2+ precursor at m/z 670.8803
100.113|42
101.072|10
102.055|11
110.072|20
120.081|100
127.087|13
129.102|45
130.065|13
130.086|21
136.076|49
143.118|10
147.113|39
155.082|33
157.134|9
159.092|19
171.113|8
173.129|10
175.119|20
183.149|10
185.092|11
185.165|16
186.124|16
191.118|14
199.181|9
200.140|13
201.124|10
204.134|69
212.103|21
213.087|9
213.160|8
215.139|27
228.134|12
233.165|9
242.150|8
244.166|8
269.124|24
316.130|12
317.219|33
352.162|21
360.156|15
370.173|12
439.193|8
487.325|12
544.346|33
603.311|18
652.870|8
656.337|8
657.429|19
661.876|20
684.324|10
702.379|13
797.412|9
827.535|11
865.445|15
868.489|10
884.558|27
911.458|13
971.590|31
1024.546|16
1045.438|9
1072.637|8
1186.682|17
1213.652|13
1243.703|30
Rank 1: PGGGTSGGLLGGLLGK
Assignment confidence: very strong
Mods: none; Chemical formula: C58H101N17O19; Calculated mass: 1339.7460 Da; Share of listed intensity explained: 52%; From protein: BPI fold-containing family A member 1 (BPIFA1, Q9NP55); Position in protein: 79-94; Measured neutral mass: 1339.746 Da; Stretches of unproven order: G8-L9
Annotated peaks: 204.134 = y2; 129.102 = y1-18; 147.113 = y1; 155.082 = b2; 317.219 = y3; 544.346 = y6; 971.590 = y11; 1243.703 = y15; 884.558 = y10; 269.124 = b4; 212.103 = b3; 130.086 = y1-17; 352.162 = b5-18; 661.876 = parent-18^2; 657.429 = y7; 1186.682 = y14; 186.124 = y2-18; 1024.546 = b13; 127.087 = a2; 911.458 = b12; 228.134 = int GGL; 487.325 = y5; 370.173 = b5; 827.535 = y9; 143.118 = int GL-28; 797.412 = b10; 1072.637 = y12; 171.113 = int GL; 439.193 = b6-18

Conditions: This sample is of Homo sapiens origin. Experimental condition: material: saliva; clinical group: healthy; fraction: 4. The protease here was trypsin. The data were collected using HCD fragmentation.